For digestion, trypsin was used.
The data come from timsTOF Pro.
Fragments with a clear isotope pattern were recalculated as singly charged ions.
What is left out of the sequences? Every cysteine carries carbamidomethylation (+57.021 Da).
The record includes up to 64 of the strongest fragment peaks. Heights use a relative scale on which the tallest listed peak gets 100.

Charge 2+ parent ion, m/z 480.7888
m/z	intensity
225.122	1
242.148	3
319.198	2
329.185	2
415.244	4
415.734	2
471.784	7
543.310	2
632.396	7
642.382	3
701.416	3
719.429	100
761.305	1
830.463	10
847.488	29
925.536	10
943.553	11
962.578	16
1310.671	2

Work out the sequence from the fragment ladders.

Precursor m/z 480.7888 at 2+ works out to 959.563 Da neutral mass.

y fragments, read from the C-terminus, starting with one water and one proton (19.018):
y(n) 319.198: +300.180 = a gap that this step does not resolve
y(n) 632.396: +313.198 = a gap that this step does not resolve
y(n) 719.429: +87.033 = S
y(n) 847.488: +128.059 = Q
How far from the last y ion to MH+? 113.08 = L/I

b series (read from the N-terminus; start 1.007, a proton):
b2 242.148: +241.141 = a mass that would fit L/I + Q
b3 329.185: +87.037 = S
b(n) 543.310: +214.125 = a mass that would fit L/I + T
b(n) 642.382: +99.072 = V
Last b ion to MH+ minus water: 300.18 = a gap that this step does not resolve

These steps get as far as LQS(214.125 Da)V(300.180 Da), leaving the gaps open. Leu and Ile weigh the same, so both are written L.

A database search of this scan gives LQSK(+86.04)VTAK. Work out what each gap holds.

214.125 Da is K(+86.04), whose residues add up to 214.132.
300.180 Da is TAK, whose residues add up to 300.180.
Calculated mass 959.565 Da; observed 959.563 Da.

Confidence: 0.90
What each peak is: 719.429 is y6 | 847.488 is y7 | 830.463 is y7-NH3 | 632.396 is y5 | 471.784 is precursor-H2O²⁺ | 415.244 is y7-H2O²⁺ | 642.382 is b5 | 701.416 is y6-H2O | 242.148 is b2 | 543.310 is b4 | 415.734 is y7-NH3²⁺ | 319.198 is y3 | 329.185 is b3 | 225.122 is b2-NH3